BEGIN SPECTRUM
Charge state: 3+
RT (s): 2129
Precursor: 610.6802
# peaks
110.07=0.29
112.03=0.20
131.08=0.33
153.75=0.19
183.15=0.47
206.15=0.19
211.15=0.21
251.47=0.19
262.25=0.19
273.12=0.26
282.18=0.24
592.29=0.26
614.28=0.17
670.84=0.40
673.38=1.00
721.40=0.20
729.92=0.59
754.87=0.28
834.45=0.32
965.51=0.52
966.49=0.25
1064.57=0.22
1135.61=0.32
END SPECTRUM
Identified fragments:
965.51  y8+
1064.57  y9+ +V
1135.61  y10+ +A
673.38  y12++ +PI
729.92  y13++ +L
273.12  b3+ +ASN
721.40  y13-NH3++
131.08  a2+
183.15  internal-LP-CO
211.15  internal-LP
282.18  internal-PIA
Best candidate: ASNVLPIAVYDALRAEK
Confidence: probable
Close rivals: none found
Elemental formula: C82H136N22O25
Calculated mass: 1829.0047 Da
Precursor error: +7.7 ppm
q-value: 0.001
Protein: Flavinylation-associated cytochrome domain-containing protein (C3Y92_02755, A0A4P6HI78)
Order not shown by the fragments: A1-N3, P6-I7, Y10-K17

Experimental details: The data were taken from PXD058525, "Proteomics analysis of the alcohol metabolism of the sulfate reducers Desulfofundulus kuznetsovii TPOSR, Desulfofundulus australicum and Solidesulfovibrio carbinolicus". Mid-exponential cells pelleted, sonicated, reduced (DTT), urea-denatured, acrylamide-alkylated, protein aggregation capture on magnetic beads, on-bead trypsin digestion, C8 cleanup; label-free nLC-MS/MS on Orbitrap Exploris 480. Sample conditions: material: cells; genotype: wild type; treatment: electron donor: ethanol; dose: 20 mM; medium: sulfate basal medium with cobalt and vitamin B12; time: mid-exponential phase. Protease used: trypsin. Fragmentation was carried out by HCD, with Orbitrap Exploris 480 as the instrument.